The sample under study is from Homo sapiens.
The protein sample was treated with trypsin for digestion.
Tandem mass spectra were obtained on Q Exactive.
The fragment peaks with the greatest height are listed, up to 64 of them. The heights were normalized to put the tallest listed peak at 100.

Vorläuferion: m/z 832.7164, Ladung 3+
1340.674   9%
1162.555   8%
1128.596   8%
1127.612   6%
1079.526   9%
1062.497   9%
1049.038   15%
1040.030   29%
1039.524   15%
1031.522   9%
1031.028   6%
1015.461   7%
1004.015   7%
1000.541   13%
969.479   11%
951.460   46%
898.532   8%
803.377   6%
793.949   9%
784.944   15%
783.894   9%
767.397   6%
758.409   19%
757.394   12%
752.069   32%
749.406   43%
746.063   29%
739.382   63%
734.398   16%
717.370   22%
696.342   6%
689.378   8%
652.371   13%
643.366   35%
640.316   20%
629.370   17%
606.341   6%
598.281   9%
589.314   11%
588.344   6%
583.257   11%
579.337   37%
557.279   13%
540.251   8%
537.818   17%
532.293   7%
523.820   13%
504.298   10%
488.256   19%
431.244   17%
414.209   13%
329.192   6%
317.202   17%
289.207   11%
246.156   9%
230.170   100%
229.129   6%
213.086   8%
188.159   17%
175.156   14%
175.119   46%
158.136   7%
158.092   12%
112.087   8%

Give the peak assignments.
y1 +R: 175.119
y2 +A: 246.156
y4 +QN: 488.256
b1 +(tmt)-S: 317.202
b2 +N: 431.244
b3 +T: 532.293
b4 +G: 589.314
b5 +Q: 717.370
b6++ +K(tmt): 537.818
y1-NH3: 158.092
y2-NH3: 229.129
y5-H3PO4: 557.279
y7-H3PO4: 803.377
y9-H3PO4: 1015.461
b7-H3PO4++: 579.337
b8-H3PO4++: 643.366
b10-H3PO4++: 749.406
a1: 289.207
a3: 504.298
a5: 689.378
R-NH3 immonium: 112.087
cleaved tag: 230.170

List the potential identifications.
(tmt)-SNTGQK(tmt)T(ph)QPDVM(ox)S(ph)QNAR
Reliability: almost certain, 99%

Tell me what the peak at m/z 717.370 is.
Peak m/z 717.370 -> b5: the first 5 residues (SNTGQ), charge 1+.